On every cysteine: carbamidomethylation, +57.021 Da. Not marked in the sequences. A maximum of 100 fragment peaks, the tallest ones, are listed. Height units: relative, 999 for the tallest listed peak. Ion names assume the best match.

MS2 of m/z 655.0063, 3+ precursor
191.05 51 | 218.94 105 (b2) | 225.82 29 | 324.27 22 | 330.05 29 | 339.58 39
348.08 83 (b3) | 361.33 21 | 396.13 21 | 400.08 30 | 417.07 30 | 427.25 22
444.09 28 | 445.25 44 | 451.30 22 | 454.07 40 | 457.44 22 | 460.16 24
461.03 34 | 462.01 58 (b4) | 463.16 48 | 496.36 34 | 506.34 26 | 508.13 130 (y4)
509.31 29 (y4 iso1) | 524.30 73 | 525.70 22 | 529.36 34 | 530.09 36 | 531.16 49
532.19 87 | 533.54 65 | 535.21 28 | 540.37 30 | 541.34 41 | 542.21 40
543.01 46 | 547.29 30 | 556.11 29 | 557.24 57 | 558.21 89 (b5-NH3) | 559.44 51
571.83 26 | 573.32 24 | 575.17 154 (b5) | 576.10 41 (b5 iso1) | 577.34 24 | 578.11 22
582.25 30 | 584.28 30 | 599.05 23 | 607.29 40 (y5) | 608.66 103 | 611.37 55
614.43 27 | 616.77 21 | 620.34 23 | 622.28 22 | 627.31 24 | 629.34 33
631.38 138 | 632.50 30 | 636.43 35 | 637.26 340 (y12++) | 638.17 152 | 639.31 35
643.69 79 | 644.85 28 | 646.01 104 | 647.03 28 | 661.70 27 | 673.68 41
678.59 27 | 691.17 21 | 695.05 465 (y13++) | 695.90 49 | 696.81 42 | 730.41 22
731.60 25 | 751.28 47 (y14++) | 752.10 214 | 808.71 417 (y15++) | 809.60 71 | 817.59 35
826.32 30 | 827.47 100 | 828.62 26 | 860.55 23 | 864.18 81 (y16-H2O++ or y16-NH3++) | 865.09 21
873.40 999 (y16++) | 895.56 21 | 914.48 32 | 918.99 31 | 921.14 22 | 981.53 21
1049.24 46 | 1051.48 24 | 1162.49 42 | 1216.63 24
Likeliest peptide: SMENIDPALADKAVGYLR (very high, 99%)
Modified residues: none | Cleavages seen: 7 of 17 | Protein: Multidrug resistance protein MdtK (mdtK, P58164) | Organism: Escherichia coli

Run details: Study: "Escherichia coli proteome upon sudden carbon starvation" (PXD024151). Sample from Escherichia coli. Recorded for this sample: material: cells. Peptides were generated by digestion with trypsin. The peptide ions were fragmented by CID; the mass spectrometer was LTQ Orbitrap Elite. Fragments were measured at unit resolution, so match them within 0.5 m/z.